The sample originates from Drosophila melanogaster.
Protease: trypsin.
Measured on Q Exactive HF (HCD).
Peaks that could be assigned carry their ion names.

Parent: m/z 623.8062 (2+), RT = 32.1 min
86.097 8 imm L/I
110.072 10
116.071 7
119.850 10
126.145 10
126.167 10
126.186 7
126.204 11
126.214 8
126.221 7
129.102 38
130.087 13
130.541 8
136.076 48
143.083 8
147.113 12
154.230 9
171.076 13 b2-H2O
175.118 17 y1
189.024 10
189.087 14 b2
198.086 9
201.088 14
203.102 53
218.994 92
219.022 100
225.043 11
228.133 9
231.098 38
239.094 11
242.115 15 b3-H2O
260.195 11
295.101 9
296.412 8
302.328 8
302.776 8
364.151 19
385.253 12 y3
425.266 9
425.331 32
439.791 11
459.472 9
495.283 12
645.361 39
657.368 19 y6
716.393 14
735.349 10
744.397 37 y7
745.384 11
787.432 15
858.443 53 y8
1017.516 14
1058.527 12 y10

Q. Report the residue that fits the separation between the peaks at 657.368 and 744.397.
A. Measured gap 87.029 versus residue mass 87.032: a match to serine (S).

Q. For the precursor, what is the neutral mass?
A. The m/z less the proton mass (1.00728), all multiplied by 2, is 1245.598 Da.

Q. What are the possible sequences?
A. STAENSGTNPLR
P(correct): 99%
Probable second peptide in the scan: TETEAAPNSSLK (2+, m/z 624.31): 147.113 [y1]; 231.098 [b2]; 260.195 [y2]; 645.361 [y6]; 716.393 [y7]; 787.432 [y8]; 1017.516 [y10]